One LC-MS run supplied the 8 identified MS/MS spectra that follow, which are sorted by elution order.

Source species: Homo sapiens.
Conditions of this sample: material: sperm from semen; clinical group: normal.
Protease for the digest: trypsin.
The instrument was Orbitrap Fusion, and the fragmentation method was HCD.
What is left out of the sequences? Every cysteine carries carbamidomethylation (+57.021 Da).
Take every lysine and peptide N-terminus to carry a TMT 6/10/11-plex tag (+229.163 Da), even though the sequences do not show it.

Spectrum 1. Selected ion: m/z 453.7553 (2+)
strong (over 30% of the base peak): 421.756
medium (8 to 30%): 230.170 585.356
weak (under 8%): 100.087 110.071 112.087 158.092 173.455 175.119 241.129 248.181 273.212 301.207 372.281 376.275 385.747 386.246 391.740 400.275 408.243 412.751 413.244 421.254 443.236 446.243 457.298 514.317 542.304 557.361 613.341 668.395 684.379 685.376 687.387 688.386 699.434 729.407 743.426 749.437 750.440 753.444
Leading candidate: AVGGAM[Oxidation]R
Match confidence: 90%
Explained intensity: 68%
Species: Homo sapiens
Ion assignments: Imm-R-NH3 = 112.09, y1-NH3 = 158.09, y1 = 175.12, cleaved tag = 230.17, a1 = 273.21, b1 = 301.21, a2 = 372.28, b2 = 400.28, precursor-CH4SO²⁺ = 421.76, y5-CH4SO = 443.24, b3 = 457.30, b4 = 514.32, y6-CH4SO = 542.30, a5 = 557.36, b5 = 585.36, b6-CH4SO = 668.40

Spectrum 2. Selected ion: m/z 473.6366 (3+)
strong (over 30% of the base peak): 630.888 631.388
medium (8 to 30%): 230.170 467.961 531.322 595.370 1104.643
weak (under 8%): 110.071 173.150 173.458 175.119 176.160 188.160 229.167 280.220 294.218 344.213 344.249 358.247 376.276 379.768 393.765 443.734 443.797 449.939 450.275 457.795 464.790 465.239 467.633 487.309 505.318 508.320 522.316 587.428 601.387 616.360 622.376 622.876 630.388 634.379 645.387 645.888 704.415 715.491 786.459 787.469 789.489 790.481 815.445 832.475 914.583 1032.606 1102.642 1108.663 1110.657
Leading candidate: KGAAQEK
Match confidence: 98%
Explained intensity: 25%
Species: Homo sapiens
Ion assignments: cleaved tag = 230.17, b1²⁺ = 294.22, b3²⁺ = 358.25, y1 = 376.28, b4²⁺ = 393.77, b5²⁺ = 457.80, precursor-H2O³⁺ = 467.63, precursor-NH3³⁺ = 467.96, y2-H2O = 487.31, y2 = 505.32, b6²⁺ = 522.32, b1 = 587.43, y4 = 704.42, b3 = 715.49, y6-NH3 = 815.45, y6 = 832.48, b5 = 914.58

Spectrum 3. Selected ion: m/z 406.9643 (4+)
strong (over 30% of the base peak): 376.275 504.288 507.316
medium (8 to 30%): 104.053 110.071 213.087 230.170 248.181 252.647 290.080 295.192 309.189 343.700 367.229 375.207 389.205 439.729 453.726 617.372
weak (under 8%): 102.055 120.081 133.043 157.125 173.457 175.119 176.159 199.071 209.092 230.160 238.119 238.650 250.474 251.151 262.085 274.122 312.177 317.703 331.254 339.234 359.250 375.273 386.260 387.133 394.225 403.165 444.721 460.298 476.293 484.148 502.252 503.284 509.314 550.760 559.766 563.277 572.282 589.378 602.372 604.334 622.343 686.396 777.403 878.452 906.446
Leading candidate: HHLCEPDMK
Match confidence: 99%
Explained intensity: 80%
Species: Homo sapiens
Ion assignments: Imm-E = 102.06, Imm-M = 104.05, Imm-H = 110.07, Imm-C(cam) = 133.04, PD internal = 213.09, cleaved tag = 230.17, HL internal = 251.15, b2²⁺ = 252.65, CE-CO internal = 262.09, LC internal = 274.12, CE internal = 290.08, b3²⁺ = 309.19, a1 = 339.23, y1-NH3 = 359.25, b1 = 367.23, y1 = 376.28, CEP internal = 387.13, b4²⁺ = 389.21, LCE internal = 403.17, b5-H2O²⁺ = 444.72, b5²⁺ = 453.73, a2 = 476.29, b6²⁺ = 502.25, b2 = 504.29, y2 = 507.32, b7-H2O²⁺ = 550.76, b7²⁺ = 559.77, a3 = 589.38, y3-H2O = 604.33, b3 = 617.37, y3 = 622.34, b4 = 777.40, a5 = 878.45, b5 = 906.45

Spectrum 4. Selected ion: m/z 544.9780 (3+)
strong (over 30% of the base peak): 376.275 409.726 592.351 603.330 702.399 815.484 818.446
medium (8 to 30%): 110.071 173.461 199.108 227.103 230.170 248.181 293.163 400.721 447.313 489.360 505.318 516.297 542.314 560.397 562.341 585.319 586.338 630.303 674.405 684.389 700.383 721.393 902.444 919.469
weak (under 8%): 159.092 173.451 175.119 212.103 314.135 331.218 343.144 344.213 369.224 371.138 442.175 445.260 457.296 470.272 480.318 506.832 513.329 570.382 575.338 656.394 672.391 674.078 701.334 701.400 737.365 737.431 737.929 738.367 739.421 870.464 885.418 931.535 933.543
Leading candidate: SQASVIPESEK
Match confidence: 99%
Explained intensity: 66%
Species: Homo sapiens
Ion assignments: PE-CO internal = 199.11, PE internal = 227.10, cleaved tag = 230.17, PES internal = 314.14, y1 = 376.28, y5-H2O²⁺ = 400.72, y5²⁺ = 409.73, b2 = 445.26, y2 = 505.32, b3 = 516.30, a4 = 575.34, b4-H2O = 585.32, y3 = 592.35, b4 = 603.33, a5 = 674.41, b5-H2O = 684.39, b5 = 702.40, y4 = 721.39, b6 = 815.48, y5 = 818.45, y6 = 931.54

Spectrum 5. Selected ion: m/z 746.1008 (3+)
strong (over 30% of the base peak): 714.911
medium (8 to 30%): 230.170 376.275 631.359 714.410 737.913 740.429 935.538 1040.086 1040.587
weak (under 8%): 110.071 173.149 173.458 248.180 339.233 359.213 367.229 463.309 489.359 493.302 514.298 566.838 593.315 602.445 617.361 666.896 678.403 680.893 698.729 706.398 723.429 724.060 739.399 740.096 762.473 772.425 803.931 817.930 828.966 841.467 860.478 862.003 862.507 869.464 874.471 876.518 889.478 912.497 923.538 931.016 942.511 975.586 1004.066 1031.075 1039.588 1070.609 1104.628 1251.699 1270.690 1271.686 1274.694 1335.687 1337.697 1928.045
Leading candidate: HFNKFEVNCLIK
Match confidence: 99%
Explained intensity: 38%
Species: Homo sapiens
Ion assignments: Imm-H = 110.07, cleaved tag = 230.17, a1 = 339.23, b1 = 367.23, y1 = 376.28, y2 = 489.36, b4²⁺ = 493.30, b2 = 514.30, b5²⁺ = 566.84, y3 = 602.45, b6²⁺ = 631.36, b7²⁺ = 680.89, b8²⁺ = 737.91, precursor-H2O³⁺ = 740.10, precursor-NH3³⁺ = 740.43, y4 = 762.47, b9²⁺ = 817.93, y10²⁺ = 862.00, y10²⁺ isotope = 862.51, b10²⁺ = 874.47, y5 = 876.52, b11²⁺ = 931.02, y11²⁺ = 935.54, y6 = 975.59, y7 = 1104.63, y8 = 1251.70

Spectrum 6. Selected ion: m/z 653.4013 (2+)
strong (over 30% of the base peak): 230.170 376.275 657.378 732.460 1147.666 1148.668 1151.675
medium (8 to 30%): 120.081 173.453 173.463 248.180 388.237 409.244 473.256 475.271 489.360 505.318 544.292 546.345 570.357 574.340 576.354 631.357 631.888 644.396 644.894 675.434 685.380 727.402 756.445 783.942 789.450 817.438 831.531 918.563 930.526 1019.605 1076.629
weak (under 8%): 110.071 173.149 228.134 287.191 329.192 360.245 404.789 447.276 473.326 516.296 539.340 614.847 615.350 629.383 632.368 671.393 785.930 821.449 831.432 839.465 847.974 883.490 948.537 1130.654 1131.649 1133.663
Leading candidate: GTSVGWLK
Match confidence: 99%
Explained intensity: 40%
Species: Homo sapiens
Ion assignments: cleaved tag = 230.17, b1 = 287.19, a2 = 360.25, y1 = 376.28, b2 = 388.24, a3 = 447.28, b3 = 475.27, y2 = 489.36, a4 = 546.35, b4 = 574.34, b5 = 631.36, precursor-H2O²⁺ = 644.40, precursor-NH3²⁺ = 644.89, y3 = 675.43, y4 = 732.46, a6 = 789.45, b6 = 817.44, y5 = 831.53, y6 = 918.56, b7 = 930.53, y7 = 1019.61

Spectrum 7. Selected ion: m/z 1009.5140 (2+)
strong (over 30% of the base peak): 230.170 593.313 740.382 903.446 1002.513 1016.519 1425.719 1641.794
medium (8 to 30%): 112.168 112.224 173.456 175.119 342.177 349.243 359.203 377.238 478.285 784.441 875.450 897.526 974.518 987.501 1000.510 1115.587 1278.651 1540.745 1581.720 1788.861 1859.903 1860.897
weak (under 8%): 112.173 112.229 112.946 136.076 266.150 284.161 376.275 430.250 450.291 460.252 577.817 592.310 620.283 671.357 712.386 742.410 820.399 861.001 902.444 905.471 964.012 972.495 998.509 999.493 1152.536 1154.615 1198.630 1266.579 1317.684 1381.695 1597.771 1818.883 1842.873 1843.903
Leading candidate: FTDFYVPVSLCTPSR
Match confidence: 99%
Explained intensity: 76%
Species: Homo sapiens
Ion assignments: Imm-Y = 136.08, y1 = 175.12, cleaved tag = 230.17, PVS-H2O internal = 266.15, PVS internal = 284.16, y3-NH3 = 342.18, a1 = 349.24, y3 = 359.20, b1 = 377.24, a2 = 450.29, y4 = 460.25, b2 = 478.29, b3 = 593.31, y5 = 620.28, a4 = 712.39, b4 = 740.38, y7 = 820.40, a5 = 875.45, y8-NH3 = 902.44, b5 = 903.45, a6 = 974.52, y9-H2O = 998.51, y9-NH3 = 999.49, precursor-H2O²⁺ = 1000.51, b6 = 1002.51, y9 = 1016.52, y10 = 1115.59, b8 = 1198.63, y11 = 1278.65, y12 = 1425.72, y13 = 1540.75, y14 = 1641.79, b14 = 1843.90

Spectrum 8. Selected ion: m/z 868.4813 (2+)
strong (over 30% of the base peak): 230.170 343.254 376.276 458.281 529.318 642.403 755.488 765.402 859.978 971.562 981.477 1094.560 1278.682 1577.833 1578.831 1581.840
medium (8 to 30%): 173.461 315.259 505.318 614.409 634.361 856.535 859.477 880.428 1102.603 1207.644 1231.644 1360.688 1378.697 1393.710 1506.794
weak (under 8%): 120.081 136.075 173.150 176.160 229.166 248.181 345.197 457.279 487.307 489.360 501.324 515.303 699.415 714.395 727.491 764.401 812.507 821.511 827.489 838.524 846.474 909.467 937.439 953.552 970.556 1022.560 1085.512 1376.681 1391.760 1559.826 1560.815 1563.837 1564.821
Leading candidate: LDAILTDMEEK
Match confidence: 99%
Explained intensity: 74%
Species: Homo sapiens
Ion assignments: cleaved tag = 230.17, a1 = 315.26, b1 = 343.25, y1 = 376.28, b2 = 458.28, y2-H2O = 487.31, a3 = 501.32, y2 = 505.32, b3 = 529.32, a4 = 614.41, y3 = 634.36, b4 = 642.40, a5 = 727.49, b5 = 755.49, y4 = 765.40, b6-H2O = 838.52, b6 = 856.54, precursor-H2O²⁺ = 859.48, precursor-H2O²⁺ isotope = 859.98, y5 = 880.43, b7-H2O = 953.55, b7 = 971.56, y6 = 981.48, y7 = 1094.56, b8 = 1102.60, y8 = 1207.64, b9 = 1231.64, y9 = 1278.68, b10 = 1360.69, y10-NH3 = 1376.68, y10 = 1393.71
Another precursor seems to contribute: DGLAQLMCELK/2 at m/z 868.48, with y2 = 489.36, b3 = 515.30, b5 = 714.40, y6 = 1022.56, y10 = 1391.76